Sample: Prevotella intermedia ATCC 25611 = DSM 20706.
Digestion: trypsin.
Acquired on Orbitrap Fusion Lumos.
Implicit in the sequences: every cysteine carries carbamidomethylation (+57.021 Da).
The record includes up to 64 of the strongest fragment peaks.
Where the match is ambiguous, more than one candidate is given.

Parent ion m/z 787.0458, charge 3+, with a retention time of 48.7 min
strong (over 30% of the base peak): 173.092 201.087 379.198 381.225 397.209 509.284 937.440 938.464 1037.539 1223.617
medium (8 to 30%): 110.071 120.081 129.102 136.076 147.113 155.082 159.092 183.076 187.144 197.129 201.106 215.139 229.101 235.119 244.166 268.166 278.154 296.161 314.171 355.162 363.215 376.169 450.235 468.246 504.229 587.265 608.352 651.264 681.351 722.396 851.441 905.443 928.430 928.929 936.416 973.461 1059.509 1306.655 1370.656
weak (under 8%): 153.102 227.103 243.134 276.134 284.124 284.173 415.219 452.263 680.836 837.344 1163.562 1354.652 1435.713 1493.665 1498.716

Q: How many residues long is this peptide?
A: Length: 21 residues.

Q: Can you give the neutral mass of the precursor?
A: First m/z − 1.00728, then × 3: 2358.116 Da.

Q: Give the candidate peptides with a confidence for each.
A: {"EALTAPMFQM[Oxidation]WVSENVGAPHK": "high", "EALTAPM[Oxidation]FQMWVSENVGAPHK": "very low"}

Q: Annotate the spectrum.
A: 110.071 -> imm H | 120.081 -> imm F | 129.102 -> y(1)-H2O | 147.113 -> y(1) | 159.092 -> imm W | 173.092 -> a(2) | 183.076 -> b(2)-H2O | 187.144 -> LT-CO internal | 197.129 -> LT-H2O internal | 201.087 -> b(2) | 201.106 -> PM-CO internal | 215.139 -> LT internal | 229.101 -> PM internal | 235.119 -> PH internal | 276.134 -> FQ internal | 284.173 -> y(2) | 296.161 -> b(3)-H2O | 314.171 -> b(3) | 363.215 -> y(3)-H2O | 376.169 -> PMF internal | 381.225 -> y(3) | 397.209 -> b(4)-H2O | 415.219 -> b(4) | 452.263 -> y(4) | 468.246 -> b(5)-H2O | 504.229 -> PMFQ internal | 509.284 -> y(5) | 608.352 -> y(6) | 651.264 -> PMFQM[Oxidation] internal | 722.396 -> y(7) | 837.344 -> PMFQM[Oxidation]W internal | 851.441 -> y(8) | 905.443 -> y(16)-CH4SO(2+) | 928.430 -> y(16)-H2O(2+) | 928.929 -> y(16)-NH3(2+) | 937.440 -> y(16)(2+) | 938.464 -> y(9) | 1037.539 -> y(10) | 1223.617 -> y(11) | 1306.655 -> y(12)-CH4SO | 1370.656 -> y(12) | 1498.716 -> y(13)

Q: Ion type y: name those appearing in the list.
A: y1, y2, y3, y4, y5, y6, y7, y8, y9, y10, y11, y12, y13 and y16.

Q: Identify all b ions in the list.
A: b2, b3 and b4.